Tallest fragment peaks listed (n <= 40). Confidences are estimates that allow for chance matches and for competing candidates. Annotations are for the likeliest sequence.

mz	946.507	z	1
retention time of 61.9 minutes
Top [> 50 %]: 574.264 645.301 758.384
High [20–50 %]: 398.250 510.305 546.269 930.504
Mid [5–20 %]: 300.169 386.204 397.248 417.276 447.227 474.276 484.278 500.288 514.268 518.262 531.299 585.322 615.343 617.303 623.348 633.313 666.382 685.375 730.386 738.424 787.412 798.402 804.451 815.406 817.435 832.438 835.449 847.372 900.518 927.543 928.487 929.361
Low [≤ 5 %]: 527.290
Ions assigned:
m/z 510.305: y5
m/z 546.269: a5
m/z 574.264: b5
m/z 617.303: a6
m/z 645.301: b6
m/z 730.386: a7
m/z 738.424: y7
m/z 758.384: b7
m/z 787.412: a8
m/z 815.406: b8
m/z 928.487: p-H2O
Candidate sequences:
1. (-17.03)-QPDLHAIGL	very high
PTMs: cyclisation to pyroglutamate on the N-terminus | Calculated mass: 945.4920 Da | Matched intensity: 60% | Cleavages seen: 6 of 8 | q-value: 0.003 | From protein: DNA repair protein complementing XP-C cells (XPC, Q01831) | Location: 226-234 | Residues whose order the peaks leave open: Q1-P2, D3-L4

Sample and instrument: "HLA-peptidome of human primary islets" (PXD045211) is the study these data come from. This sample is of Homo sapiens origin. Recorded for this sample: material: pancreatic islets; clinical group: non-diabetic donor; treatment: none (untreated); extract: HLA class I-bound peptides (W6/32 immunoprecipitation). Note that the peptides were measured with no protease digestion. MS/MS acquired on timsTOF SCP.